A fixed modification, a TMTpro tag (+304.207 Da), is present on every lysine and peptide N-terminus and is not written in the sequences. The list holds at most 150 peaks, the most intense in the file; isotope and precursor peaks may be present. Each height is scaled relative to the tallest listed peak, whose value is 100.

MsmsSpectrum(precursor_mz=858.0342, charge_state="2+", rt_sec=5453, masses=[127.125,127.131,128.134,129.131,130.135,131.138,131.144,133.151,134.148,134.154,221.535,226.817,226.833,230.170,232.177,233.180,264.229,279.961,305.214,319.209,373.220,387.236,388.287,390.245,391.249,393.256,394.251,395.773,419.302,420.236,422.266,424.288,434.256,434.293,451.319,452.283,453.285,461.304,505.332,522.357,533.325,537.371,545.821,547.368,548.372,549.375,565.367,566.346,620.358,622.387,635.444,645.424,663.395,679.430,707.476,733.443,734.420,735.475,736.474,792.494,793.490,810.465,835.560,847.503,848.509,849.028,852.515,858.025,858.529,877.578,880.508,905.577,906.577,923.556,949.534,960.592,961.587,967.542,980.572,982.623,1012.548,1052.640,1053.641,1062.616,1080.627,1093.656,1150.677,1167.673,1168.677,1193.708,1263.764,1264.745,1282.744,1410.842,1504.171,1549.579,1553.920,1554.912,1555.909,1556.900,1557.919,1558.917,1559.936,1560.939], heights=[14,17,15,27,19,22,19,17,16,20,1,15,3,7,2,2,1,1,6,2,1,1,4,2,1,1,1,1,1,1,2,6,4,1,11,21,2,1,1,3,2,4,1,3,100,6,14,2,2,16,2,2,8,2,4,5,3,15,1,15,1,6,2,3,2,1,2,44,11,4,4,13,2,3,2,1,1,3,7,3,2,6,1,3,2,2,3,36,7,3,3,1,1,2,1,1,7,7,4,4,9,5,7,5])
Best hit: EVSLFSILAK
Probability correct: 0.90
Alternatives: n/a
Mods: only the fixed ones
Backbone bonds with an ion: 9 of 9
Neutral mass: 1714.054 Da
Stretches of unproven order: none
Annotated peaks: y1 +K = 451.319, y2 +A = 522.357, y3 +L = 635.444, y5 +SI = 835.560, y6 +F = 982.623, b1 +E = 434.256, b2 +V = 533.325, b3 +S = 620.358, b4 +L = 733.443, b5 +F = 880.508, b6 +S = 967.542, b7 +I = 1080.627, b8 +L = 1193.708, b9 +A = 1264.745, y1-NH3 = 434.293, b6-H2O = 949.534, b7-H2O = 1062.616, a2 = 505.332, a5 = 852.515, parent-H2O^2 = 849.028, intact tag = 305.214, tag reporter = 127.125, tag reporter = 127.131, tag reporter = 128.134, tag reporter = 129.131, tag reporter = 130.135, tag reporter = 131.138, tag reporter = 131.144, tag reporter = 133.151, tag reporter = 134.148, tag reporter = 134.154

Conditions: Proteolysis: trypsin. MS/MS acquired on Orbitrap Fusion Lumos.